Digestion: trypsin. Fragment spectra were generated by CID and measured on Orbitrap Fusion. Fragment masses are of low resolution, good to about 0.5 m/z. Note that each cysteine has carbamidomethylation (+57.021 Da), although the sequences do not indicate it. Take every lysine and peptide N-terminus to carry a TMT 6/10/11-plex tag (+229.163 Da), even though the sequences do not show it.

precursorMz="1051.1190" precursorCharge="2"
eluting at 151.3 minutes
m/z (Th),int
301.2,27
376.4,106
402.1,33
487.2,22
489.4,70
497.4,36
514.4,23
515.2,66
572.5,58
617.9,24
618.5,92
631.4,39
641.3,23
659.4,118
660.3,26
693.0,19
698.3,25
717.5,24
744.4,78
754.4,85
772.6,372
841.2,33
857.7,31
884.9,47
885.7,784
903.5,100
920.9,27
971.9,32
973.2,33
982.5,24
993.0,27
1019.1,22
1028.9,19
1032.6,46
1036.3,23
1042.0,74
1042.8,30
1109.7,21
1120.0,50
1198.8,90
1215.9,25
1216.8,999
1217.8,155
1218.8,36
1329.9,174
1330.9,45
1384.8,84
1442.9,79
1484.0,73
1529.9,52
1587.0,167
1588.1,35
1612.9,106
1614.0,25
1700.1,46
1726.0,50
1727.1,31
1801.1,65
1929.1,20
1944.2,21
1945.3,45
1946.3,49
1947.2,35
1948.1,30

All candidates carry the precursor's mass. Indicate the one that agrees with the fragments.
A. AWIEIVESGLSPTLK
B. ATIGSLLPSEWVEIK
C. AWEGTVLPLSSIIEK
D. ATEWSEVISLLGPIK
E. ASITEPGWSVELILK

B - ATIGSLLPSEWVEIK.

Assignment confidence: 0.99
Fragment matches: y8 at 1216.8, b7 at 885.7, b6 at 772.6, y9 at 1329.9, y12 at 1587.0, y8 isotope at 1217.8, b5 at 659.4, b13 at 1612.9, y1 at 376.4, y5 at 903.5, y3 at 618.5, b10 at 1198.8, b6-H2O at 754.4, b11 at 1384.8, y10 at 1442.9, b12 at 1484.0, y2 at 489.4, y14 at 1801.1, b4 at 572.5, y11 at 1529.9, b14 at 1726.0, y6 at 1032.6, y13 at 1700.1, y9 isotope at 1330.9, b3-H2O at 497.4, y12 isotope at 1588.1, b14 isotope at 1727.1, a7 at 857.7, b1 at 301.2, b5 isotope at 660.3, b13 isotope at 1614.0, y4 at 717.5, b5-H2O at 641.3